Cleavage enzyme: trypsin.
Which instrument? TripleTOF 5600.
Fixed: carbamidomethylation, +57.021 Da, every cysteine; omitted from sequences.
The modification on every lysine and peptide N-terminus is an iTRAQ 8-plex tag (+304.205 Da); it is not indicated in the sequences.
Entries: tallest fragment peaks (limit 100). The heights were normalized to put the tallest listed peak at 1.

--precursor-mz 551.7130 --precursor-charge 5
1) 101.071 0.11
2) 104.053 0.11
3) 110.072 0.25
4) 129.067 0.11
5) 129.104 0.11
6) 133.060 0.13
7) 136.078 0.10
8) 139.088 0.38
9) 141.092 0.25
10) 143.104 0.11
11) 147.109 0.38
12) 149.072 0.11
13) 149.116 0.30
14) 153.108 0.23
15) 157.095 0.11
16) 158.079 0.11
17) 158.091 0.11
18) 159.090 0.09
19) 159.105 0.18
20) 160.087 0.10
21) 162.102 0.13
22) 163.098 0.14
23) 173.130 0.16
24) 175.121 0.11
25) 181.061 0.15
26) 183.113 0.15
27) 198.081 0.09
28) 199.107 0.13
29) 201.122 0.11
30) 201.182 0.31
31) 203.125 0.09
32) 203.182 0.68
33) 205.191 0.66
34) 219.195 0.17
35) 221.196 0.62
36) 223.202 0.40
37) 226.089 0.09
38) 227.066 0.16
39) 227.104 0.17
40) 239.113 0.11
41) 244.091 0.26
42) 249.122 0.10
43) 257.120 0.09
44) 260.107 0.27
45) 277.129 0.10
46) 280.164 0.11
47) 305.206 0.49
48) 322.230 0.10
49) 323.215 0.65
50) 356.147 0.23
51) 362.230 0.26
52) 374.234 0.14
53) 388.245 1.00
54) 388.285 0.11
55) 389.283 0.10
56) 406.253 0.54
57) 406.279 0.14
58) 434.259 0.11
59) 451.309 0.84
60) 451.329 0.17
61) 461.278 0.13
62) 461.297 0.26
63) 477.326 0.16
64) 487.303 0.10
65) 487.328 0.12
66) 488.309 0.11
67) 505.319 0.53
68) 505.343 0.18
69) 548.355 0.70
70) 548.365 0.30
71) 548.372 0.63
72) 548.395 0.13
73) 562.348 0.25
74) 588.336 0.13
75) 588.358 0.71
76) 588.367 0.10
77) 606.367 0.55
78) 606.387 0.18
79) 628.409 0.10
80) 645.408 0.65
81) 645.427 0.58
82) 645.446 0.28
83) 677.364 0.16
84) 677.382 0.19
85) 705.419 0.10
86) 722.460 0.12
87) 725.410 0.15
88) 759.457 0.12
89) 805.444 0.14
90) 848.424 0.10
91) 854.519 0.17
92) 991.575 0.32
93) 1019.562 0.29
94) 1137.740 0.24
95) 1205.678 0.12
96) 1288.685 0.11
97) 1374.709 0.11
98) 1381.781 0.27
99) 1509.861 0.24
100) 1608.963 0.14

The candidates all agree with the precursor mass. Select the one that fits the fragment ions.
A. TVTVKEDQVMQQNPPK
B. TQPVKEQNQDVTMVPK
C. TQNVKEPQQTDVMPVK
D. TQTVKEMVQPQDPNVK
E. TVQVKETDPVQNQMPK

Which one? A, TVTVKEDQVMQQNPPK. Matched b and y ions stand at 10 for A, 2 for B, 1 for C, 1 for D and 4 for E.

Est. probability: 0.99
Marked peaks: Q immonium (101.071), M immonium (104.053), y3++ (323.215), b1 (406.253), y1 (451.309), a2 (477.326), b2-H2O (487.328), b2 (505.319), y2 (548.372), b3-H2O (588.367), b3 (606.367), y3-NH3 (628.409), y3 (645.427), y4 (759.457), b5 (1137.740), b7 (1381.781), b8 (1509.861), b9 (1608.963)